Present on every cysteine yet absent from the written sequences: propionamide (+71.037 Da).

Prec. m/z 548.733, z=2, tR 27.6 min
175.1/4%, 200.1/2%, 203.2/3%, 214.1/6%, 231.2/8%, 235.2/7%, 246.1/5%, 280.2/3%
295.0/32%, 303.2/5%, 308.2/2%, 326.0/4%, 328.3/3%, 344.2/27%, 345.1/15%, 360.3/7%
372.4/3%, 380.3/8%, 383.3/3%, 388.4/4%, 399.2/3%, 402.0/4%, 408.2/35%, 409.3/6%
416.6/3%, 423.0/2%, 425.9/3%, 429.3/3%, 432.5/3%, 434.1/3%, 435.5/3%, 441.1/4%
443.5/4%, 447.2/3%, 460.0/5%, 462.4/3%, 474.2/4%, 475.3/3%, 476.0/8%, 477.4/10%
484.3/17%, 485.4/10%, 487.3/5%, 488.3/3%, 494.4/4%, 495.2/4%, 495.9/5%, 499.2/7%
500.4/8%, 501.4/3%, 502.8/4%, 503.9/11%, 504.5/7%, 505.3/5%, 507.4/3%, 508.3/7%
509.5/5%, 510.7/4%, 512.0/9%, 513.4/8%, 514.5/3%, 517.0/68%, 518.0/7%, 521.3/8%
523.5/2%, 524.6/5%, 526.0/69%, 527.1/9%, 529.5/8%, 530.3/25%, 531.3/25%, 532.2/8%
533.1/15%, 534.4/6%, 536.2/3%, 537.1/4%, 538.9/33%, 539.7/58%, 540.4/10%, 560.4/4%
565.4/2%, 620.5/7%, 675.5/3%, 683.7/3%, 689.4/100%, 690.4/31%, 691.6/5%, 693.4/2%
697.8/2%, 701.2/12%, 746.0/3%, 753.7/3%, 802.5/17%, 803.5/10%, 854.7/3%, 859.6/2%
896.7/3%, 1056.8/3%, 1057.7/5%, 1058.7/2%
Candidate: M(ox)M(ox)IPDCQR, probability 99%
Modifications: oxidation on M1 and oxidation on M2; Formula: C42H73N13O15S3; Matched intensity: 33%; Bonds covered: 6 of 7; Organism: Homo sapiens; Observed mass: 1095.451 Da
Labelled peaks: 175.1 [y1], 295.0 [b2], 303.2 [y2], 380.3 [a3], 408.2 [b3], 409.3 [b3 isotope], 477.4 [y3], 487.3 [b4-H2O], 505.3 [b4], 539.7 [parent-H2O(2+)], 689.4 [y5], 690.4 [y5 isotope], 802.5 [y6], 803.5 [y6 isotope]

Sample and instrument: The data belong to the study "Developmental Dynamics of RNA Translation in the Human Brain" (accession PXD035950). Sampled organism(s): Homo sapiens. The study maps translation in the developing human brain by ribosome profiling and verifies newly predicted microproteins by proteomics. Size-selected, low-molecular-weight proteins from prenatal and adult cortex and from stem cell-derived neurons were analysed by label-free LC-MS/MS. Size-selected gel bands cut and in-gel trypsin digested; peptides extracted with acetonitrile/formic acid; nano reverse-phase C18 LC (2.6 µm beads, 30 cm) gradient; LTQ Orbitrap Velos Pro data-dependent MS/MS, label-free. Cleaved with trypsin. The peptide ions were fragmented by CID; the mass spectrometer was LTQ Orbitrap Velos. Fragment masses are of low resolution, good to about 0.5 m/z.